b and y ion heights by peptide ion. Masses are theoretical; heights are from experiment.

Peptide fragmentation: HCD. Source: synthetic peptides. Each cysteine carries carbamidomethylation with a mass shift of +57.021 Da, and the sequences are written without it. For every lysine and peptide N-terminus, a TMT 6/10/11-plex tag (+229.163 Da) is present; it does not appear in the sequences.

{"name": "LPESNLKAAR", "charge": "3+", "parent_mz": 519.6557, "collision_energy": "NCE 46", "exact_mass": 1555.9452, "mz": [175.119, 246.156, 317.193, 337.729, 343.254, 394.271, 440.307, 451.293, 494.809, 559.330, 569.350, 607.856, 620.887, 656.382, 674.451, 770.425, 787.535, 883.509, 988.610, 1117.653, 1214.705], "ab": [78, 9, 13, 3, 100, 2, 3, 2, 15, 3, 26, 43, 7, 13, 5, 18, 1, 8, 7, 5, 9], "label": ["y1", "y2", "y3", "y4++", "b1", "y5++", "b2", "y6++", "y7++", "y8++", "b3", "y9++", "b7++", "b4", "y4", "b5", "y5", "b6", "y7", "y8", "y9"]}

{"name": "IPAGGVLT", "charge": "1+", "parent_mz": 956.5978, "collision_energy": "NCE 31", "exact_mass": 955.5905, "mz": [233.150, 343.254, 440.307, 446.261, 511.344, 517.298, 568.366, 614.351, 625.387, 724.456, 837.540], "ab": [2, 100, 5, 1, 13, 1, 10, 68, 18, 37, 27], "label": ["y2", "b1", "b2", "y5", "b3", "y6", "b4", "y7", "b5", "b6", "b7"]}

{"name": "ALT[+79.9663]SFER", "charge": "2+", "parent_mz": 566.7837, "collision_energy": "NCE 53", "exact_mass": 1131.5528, "mz": [175.119, 301.207, 304.162, 414.291, 451.230, 538.262], "ab": [100, 84, 9, 24, 5, 7], "label": ["y1", "b1", "y2", "b2", "y3", "y4"]}

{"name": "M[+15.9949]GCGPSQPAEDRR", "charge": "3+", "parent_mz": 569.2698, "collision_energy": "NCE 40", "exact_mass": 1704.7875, "mz": [166.114, 175.119, 223.627, 288.148, 323.667, 331.220, 372.193, 377.206, 434.227, 436.223, 446.247, 528.265, 556.776, 575.290, 594.258, 636.791, 646.327, 651.279, 665.302, 835.364, 871.438, 958.470], "ab": [100, 63, 21, 1, 2, 36, 52, 2, 4, 3, 6, 8, 11, 3, 12, 4, 4, 43, 24, 6, 11, 2], "label": ["y2++", "y1", "y3++", "y4++", "y5++", "y2", "y6++", "b1", "b2", "y7++", "y3", "y9++", "y10++", "y4", "b3", "y11++", "y5", "b4", "y12++", "b6", "y7", "y8"]}

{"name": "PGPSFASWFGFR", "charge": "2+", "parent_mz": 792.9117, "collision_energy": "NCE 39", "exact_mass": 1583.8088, "mz": [175.119, 322.187, 327.223, 379.209, 384.244, 509.251, 526.277, 568.329, 712.357, 715.398, 786.435, 799.389, 870.426, 873.467, 1017.494, 1059.546, 1201.579, 1206.615, 1258.600, 1263.636, 1410.704], "ab": [100, 7, 9, 26, 79, 32, 26, 25, 13, 38, 59, 26, 19, 88, 14, 32, 42, 9, 40, 13, 29], "label": ["y1", "y2", "b1", "y3", "b2", "y8++", "y4", "b4", "y5", "b5", "b6", "y6", "y7", "b7", "y8", "b8", "y10", "b9", "y11", "b10", "b11"]}

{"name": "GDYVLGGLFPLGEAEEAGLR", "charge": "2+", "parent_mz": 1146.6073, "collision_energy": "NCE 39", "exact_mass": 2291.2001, "mz": [175.119, 287.192, 288.203, 345.224, 402.219, 416.262, 545.304, 565.282, 664.350, 674.347, 745.384, 777.434, 834.456, 864.470, 874.427, 891.477, 931.448, 1004.561, 1044.532, 1141.585, 1151.630, 1248.683, 1288.653, 1361.767, 1401.737, 1458.759, 1515.780, 1547.831, 1628.864, 1727.933, 1890.996], "ab": [29, 8, 2, 6, 100, 29, 17, 69, 67, 4, 23, 33, 15, 1, 3, 34, 11, 31, 3, 36, 26, 1, 13, 2, 2, 6, 19, 1, 10, 2, 2], "label": ["y1", "b1", "y2", "y3", "b2", "y4", "y5", "b3", "b4", "y6", "y7", "b5", "b6", "y17++", "y8", "b7", "y9", "b8", "y10", "y11", "b9", "b10", "y12", "b11", "y13", "y14", "y15", "b13", "y16", "y17", "y18"]}

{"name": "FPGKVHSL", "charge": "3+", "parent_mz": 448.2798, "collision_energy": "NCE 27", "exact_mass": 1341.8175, "mz": [110.071, 132.102, 219.134, 356.193, 377.239, 444.789, 483.800, 494.323, 562.853, 606.369], "ab": [24, 2, 12, 8, 4, 24, 4, 100, 29, 2], "label": ["imm(H)", "y1", "y2", "y3", "b1", "b4++", "y7++", "b5++", "b6++", "b7++"]}

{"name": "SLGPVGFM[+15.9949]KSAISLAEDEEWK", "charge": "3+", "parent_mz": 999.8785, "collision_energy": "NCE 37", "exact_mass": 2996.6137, "mz": [317.202, 376.276, 430.286, 487.308, 562.355, 584.361, 683.429, 691.398, 724.877, 739.926, 740.450, 760.396, 775.444, 820.440, 831.986, 875.502, 887.519, 935.467, 967.563, 982.541, 1064.510, 1089.598, 1135.547, 1248.631, 1335.663, 1448.747, 1519.784, 1606.816], "ab": [94, 100, 50, 61, 67, 6, 34, 29, 10, 5, 30, 9, 7, 48, 4, 4, 22, 23, 7, 7, 18, 3, 33, 16, 32, 11, 10, 8], "label": ["b1", "y1", "b2", "b3", "y2", "b4", "b5", "y3", "y10++", "b10++", "b6", "y11++", "b11++", "y4", "b12++", "b13++", "b7", "y5", "b15++", "y13++", "y6", "b17++", "y7", "y8", "y9", "y10", "y11", "y12"]}

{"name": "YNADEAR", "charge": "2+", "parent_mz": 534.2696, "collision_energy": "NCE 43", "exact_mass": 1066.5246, "mz": [175.119, 246.156, 375.199, 393.234, 507.276, 561.263, 578.314, 675.306, 693.341, 822.383], "ab": [86, 100, 62, 24, 33, 14, 19, 16, 99, 35], "label": ["y1", "y2", "y3", "b1", "b2", "y5", "b3", "y6", "b4", "b5"]}

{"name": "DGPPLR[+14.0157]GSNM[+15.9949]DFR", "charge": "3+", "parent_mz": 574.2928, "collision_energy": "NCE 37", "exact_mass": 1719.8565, "mz": [175.119, 322.187, 345.197, 402.219, 437.214, 440.266, 468.777, 499.271, 569.314, 596.324, 660.330, 688.841, 700.346, 709.408, 842.346], "ab": [9, 100, 83, 100, 1, 2, 1, 29, 7, 3, 8, 12, 10, 5, 1], "label": ["y1", "y2", "b1", "b2", "y3", "b6++", "b7++", "b3", "b9++", "b4", "y11++", "y12++", "b11++", "b5", "y7"]}

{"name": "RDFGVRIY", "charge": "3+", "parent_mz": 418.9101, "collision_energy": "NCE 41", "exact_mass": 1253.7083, "mz": [182.081, 193.639, 251.153, 295.165, 324.687, 353.198, 386.271, 402.732, 451.266, 501.298, 550.335, 607.356, 705.388, 754.425, 804.457, 869.452], "ab": [41, 56, 79, 10, 11, 88, 10, 29, 39, 10, 28, 100, 29, 47, 30, 24], "label": ["y1", "b1++", "b2++", "y2", "b3++", "b4++", "b1", "b5++", "y3", "b2", "y4", "y5", "b4", "y6", "b5", "y7"]}

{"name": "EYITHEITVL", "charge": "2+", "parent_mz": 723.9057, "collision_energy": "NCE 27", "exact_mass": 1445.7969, "mz": [231.170, 332.218, 437.237, 445.302, 501.758, 544.803, 558.300, 574.345, 608.824, 635.360, 658.358, 711.404, 736.408, 873.467, 1002.509, 1115.593], "ab": [4, 3, 11, 3, 100, 5, 70, 1, 86, 7, 36, 1, 7, 5, 5, 3], "label": ["y2", "y3", "b5++", "y4", "b6++", "y9++", "b7++", "y5", "b8++", "b3", "b9++", "y6", "b4", "b5", "b6", "b7"]}

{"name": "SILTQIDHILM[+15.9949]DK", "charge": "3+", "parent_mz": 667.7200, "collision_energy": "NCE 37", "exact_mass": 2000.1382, "mz": [317.202, 376.276, 430.286, 491.303, 501.286, 543.370, 558.800, 569.327, 625.869, 638.338, 644.418, 682.411, 729.895, 751.422, 755.929, 772.477, 786.437, 813.442, 864.506, 885.561, 1000.588, 1116.592, 1137.646], "ab": [7, 42, 15, 23, 9, 30, 2, 100, 22, 18, 20, 9, 1, 38, 1, 39, 1, 2, 11, 18, 97, 2, 4], "label": ["b1", "y1", "b2", "y2", "y6++", "b3", "y7++", "b8++", "b9++", "y3", "b4", "b10++", "y10++", "y4", "b11++", "b5", "y11++", "b12++", "y5", "b6", "b7", "y7", "b8"]}

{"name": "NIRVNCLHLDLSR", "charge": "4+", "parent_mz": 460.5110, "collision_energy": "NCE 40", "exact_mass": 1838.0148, "mz": [175.119, 262.151, 307.203, 344.213, 356.737, 370.706, 375.235, 412.899, 413.758, 457.297, 488.936, 490.262, 493.774, 550.316, 603.346, 618.845, 740.405, 826.510, 986.540, 1099.624], "ab": [72, 18, 22, 26, 6, 8, 99, 4, 70, 18, 8, 89, 100, 36, 69, 15, 23, 6, 10, 7], "label": ["y1", "y2", "b3++", "b1", "b4++", "y6++", "y3", "b8+++", "b5++", "b2", "b10+++", "y4", "b6++", "b7++", "y5", "b8++", "y6", "b5", "b6", "b7"]}